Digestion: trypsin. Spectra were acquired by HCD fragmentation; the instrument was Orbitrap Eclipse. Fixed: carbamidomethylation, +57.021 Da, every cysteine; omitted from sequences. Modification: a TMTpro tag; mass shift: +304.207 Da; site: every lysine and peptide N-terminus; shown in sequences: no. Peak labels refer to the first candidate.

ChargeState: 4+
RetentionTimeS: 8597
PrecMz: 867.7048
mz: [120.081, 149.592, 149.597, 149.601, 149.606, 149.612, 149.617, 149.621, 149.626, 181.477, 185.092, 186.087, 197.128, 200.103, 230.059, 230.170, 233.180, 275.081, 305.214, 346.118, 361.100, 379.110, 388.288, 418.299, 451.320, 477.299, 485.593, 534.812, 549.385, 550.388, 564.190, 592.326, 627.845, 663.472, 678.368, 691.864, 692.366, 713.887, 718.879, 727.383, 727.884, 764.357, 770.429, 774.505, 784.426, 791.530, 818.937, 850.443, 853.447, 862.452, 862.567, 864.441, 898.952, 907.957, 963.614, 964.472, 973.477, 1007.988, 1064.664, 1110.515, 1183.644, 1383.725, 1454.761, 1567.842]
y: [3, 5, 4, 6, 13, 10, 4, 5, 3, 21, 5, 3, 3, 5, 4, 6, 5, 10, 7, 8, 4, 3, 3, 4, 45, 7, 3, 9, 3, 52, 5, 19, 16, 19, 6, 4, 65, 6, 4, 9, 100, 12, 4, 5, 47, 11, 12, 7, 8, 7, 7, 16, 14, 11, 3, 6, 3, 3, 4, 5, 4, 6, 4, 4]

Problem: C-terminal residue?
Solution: Lysine (K).

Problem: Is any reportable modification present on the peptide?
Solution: No modifications to list.

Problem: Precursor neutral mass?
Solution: Result 3466.790 Da; calc: (m/z − 1.00728) × 4.

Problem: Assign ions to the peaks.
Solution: 451.32 (y1), 550.39 (y2), 663.47 (y3), 791.53 (y4), 862.57 (y5), 963.61 (y6), 1064.66 (y7), 477.30 (b3++), 534.81 (b4++), 1183.64 (b5), 592.33 (b5++), 627.85 (b6++), 1383.73 (b7), 692.37 (b7++), 1454.76 (b8), 727.88 (b8++), 1567.84 (b9), 784.43 (b9++), 864.44 (b10++), 907.96 (b11++), 973.48 (b12++), 1110.52 (b14++), 774.51 (y4-NH3), 818.94 (y12-NH3++), 862.45 (y13-NH3++), 718.88 (b8-H2O++), 898.95 (b11-H2O++), 964.47 (b12-H2O++), 186.09 (NA internal), 200.10 (AQ internal), 275.08 (CN internal), 346.12 (CNA internal), 361.10 (CSM-H2O internal), 379.11 (CSM internal), 305.21 (cleaved tag)

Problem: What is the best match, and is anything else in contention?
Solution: KTDDDAEAICSMCNALTTAQIVK
Match confidence: 99%
Other contenders: none close

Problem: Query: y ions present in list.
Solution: y1, y2, y3, y4, y5, y6 and y7.

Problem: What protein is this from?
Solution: Unconventional myosin-Va (MYO5A, Q9Y4I1, Homo sapiens), residues 1759 to 1781; number of other genes with the same peptide: 1.

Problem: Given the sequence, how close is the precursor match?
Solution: The theoretical value, m/z 867.7055, yields a relative error of -0.8 ppm.

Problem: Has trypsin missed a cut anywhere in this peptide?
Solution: No cut occurred after K1, so the count is 1.